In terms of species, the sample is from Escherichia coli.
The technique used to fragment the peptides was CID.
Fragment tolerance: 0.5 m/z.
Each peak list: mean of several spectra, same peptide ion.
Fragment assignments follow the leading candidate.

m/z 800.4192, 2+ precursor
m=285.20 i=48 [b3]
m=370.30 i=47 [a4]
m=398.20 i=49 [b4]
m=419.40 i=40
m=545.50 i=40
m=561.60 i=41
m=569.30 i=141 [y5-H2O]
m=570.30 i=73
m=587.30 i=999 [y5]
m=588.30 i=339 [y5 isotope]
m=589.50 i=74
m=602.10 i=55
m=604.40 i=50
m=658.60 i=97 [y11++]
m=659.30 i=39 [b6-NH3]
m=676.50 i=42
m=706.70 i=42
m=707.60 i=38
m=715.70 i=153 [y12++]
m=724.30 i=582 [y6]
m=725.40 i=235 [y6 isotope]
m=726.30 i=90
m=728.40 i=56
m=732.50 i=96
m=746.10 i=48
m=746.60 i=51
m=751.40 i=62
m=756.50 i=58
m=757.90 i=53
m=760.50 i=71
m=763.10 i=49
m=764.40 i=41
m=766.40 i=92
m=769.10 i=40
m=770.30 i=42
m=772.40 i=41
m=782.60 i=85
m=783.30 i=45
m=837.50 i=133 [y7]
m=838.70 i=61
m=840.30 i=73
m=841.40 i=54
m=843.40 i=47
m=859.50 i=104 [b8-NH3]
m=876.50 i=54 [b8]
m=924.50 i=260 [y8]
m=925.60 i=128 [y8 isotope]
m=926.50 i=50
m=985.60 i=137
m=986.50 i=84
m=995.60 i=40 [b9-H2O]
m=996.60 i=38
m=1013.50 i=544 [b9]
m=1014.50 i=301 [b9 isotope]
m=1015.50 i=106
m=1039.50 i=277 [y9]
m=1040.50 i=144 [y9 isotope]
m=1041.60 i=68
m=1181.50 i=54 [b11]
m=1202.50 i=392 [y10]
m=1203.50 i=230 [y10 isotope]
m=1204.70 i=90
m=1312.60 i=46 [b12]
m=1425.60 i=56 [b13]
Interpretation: VANIYDSLHPAMLR - 99%
Modified residues: none; Molecular formula: C71H114N20O20S; Theoretical neutral mass: 1598.8239 Da; Cleavages seen: 11 of 13; Order taken from the database: V1-A2, P10-A11